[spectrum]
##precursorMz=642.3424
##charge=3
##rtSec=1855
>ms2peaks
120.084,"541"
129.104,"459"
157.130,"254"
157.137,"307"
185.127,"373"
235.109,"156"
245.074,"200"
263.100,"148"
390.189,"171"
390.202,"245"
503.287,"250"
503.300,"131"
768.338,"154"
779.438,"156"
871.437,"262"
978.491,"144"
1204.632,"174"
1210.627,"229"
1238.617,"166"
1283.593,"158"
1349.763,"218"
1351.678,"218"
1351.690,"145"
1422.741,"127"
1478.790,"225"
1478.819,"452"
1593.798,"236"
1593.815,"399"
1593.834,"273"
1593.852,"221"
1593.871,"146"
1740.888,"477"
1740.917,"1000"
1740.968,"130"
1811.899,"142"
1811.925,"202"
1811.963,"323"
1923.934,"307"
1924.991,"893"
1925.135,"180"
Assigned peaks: [(390.202, "y3"), (503.287, "y4"), (1349.763, "y11"), (1478.790, "y12"), (1593.834, "y13"), (1740.888, "y14"), (1811.925, "y15"), (185.127, "b2"), (1422.741, "b12"), (245.074, "y2-NH3")]
Ranking:
1. LAFDEYGRPFLIIKDQ: probable
Monoisotopic mass: 1924.0094 Da
Precursor mass error: -2.1 ppm
Matched intensity: 24%
Cleavages seen: 7 of 15
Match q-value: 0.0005
Source protein: T-complex protein 1 subunit epsilon (CCT5, P48643)
Protein's organism: Homo sapiens
Observed mass: 1924.005 Da
Order not shown by the fragments: Y6-I12, K14-Q16

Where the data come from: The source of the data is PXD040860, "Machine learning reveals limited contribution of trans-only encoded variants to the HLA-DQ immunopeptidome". The sample was sourced from Homo sapiens. Sample conditions: run type: fraction series; strain: IHW09090; material: HLA-homozygous B lymphoblastoid cells; medium: RPMI with 15% fetal bovine serum and sodium pyruvate; extract: HLA-DQ-bound peptides (SPVL3 antibody affinity eluate); fraction: RP-HPLC fraction 24. Digestion protocol: none (no protease). The instrument used was TripleTOF 5600.